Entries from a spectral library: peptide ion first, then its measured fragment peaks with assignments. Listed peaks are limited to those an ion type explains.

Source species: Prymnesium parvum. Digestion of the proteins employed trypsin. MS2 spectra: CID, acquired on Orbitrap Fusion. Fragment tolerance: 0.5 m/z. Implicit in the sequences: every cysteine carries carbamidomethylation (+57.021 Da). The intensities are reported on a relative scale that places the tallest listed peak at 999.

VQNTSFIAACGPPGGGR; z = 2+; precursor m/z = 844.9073
• 828.44 → 999 (y9);
• 597.38 → 706 (y7);
• 540.26 → 674 (y6);
• 835.90 → 668 (p-H2O++);
• 757.42 → 505 (y8);
• 795.41 → 468 (y16++);
• 1012.59 → 386 (y11);
• 1149.54 → 354 (b11);
• 1132.46 → 344 (b11-NH3);
• 758.46 → 264 (y8 M+1);
• 899.58 → 251 (y10);
• 1159.68 → 193 (y12);
• 1121.69 → 192 (a11)
Match probability: 99%

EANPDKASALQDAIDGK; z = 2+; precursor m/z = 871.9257
• 862.96 → 999 (p-H2O++);
• 1088.58 → 333 (y11);
• 1017.55 → 302 (y10);
• 714.92 → 289 (y14++);
• 1539.75 → 286 (b15);
• 503.26 → 228 (y5);
• 1240.63 → 225 (b12);
• 1540.72 → 186 (b15 M+1);
• 618.32 → 165 (y6);
• 319.21 → 164 (y3);
• 1089.63 → 163 (y11 M+1);
• 1428.79 → 154 (y14);
• 859.51 → 130 (y8);
• 1018.53 → 126 (y10 M+1);
• 771.89 → 121 (y15++);
• 930.52 → 120 (y9);
• 746.39 → 118 (y7);
• 1216.71 → 117 (y12);
• 708.29 → 109 (b7-H2O);
• 1424.72 → 99 (b14);
• 1241.58 → 89 (b12 M+1);
• 1217.58 → 78 (y12 M+1);
• 726.35 → 78 (b7);
• 997.51 → 75 (b10);
• 1425.77 → 70 (b14 M+1);
• 432.23 → 69 (y4);
• 1429.85 → 69 (y14 M+1);
• 807.49 → 61 (y16++);
• 729.40 → 59 (y7-NH3);
• 608.80 → 59 (y12++);
• 509.23 → 54 (b5-H2O);
• 979.46 → 52 (b10-H2O);
• 1311.76 → 51 (b13);
• 1125.62 → 50 (b11);
• 931.51 → 50 (y9 M+1);
• 527.23 → 46 (b5);
• 728.45 → 45 (y7-H2O);
• 1222.56 → 45 (b12-H2O);
• 860.52 → 40 (y8 M+1);
• 655.27 → 39 (b6);
• 1294.56 → 39 (b13-NH3);
• 998.46 → 34 (b10 M+1)
Match probability: 99%

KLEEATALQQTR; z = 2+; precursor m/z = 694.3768
• 686.27 → 999 (p-NH3++);
• 685.78 → 826 (p-H2O++);
• 532.33 → 500 (y4);
• 817.34 → 441 (y7);
• 716.41 → 392 (y6);
• 888.59 → 286 (y8);
• 404.30 → 285 (y3);
• 818.32 → 253 (y7 M+1);
• 672.45 → 200 (b6);
• 242.20 → 174 (b2);
• 645.19 → 164 (y5);
• 371.15 → 159 (b3);
• 571.14 → 152 (b5);
• 224.17 → 147 (b2-H2O);
• 1146.54 → 141 (y10);
• 276.25 → 138 (y2)
Match probability: 99%

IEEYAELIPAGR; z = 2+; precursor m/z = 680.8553
• 400.26 → 999 (y4);
• 961.51 → 601 (b8);
• 848.42 → 252 (b7);
• 513.32 → 213 (y5);
• 671.86 → 158 (p-H2O++);
• 755.47 → 122 (y7);
• 626.40 → 104 (y6);
• 735.32 → 80 (b6);
• 606.25 → 69 (b5);
• 1118.60 → 63 (y10);
• 989.66 → 44 (y9);
• 535.17 → 41 (b4);
• 943.48 → 34 (b8-H2O);
• 243.20 → 29 (b2);
• 609.38 → 24 (y6-NH3);
• 372.18 → 24 (b3);
• 830.46 → 21 (b7-H2O)
Match probability: 99%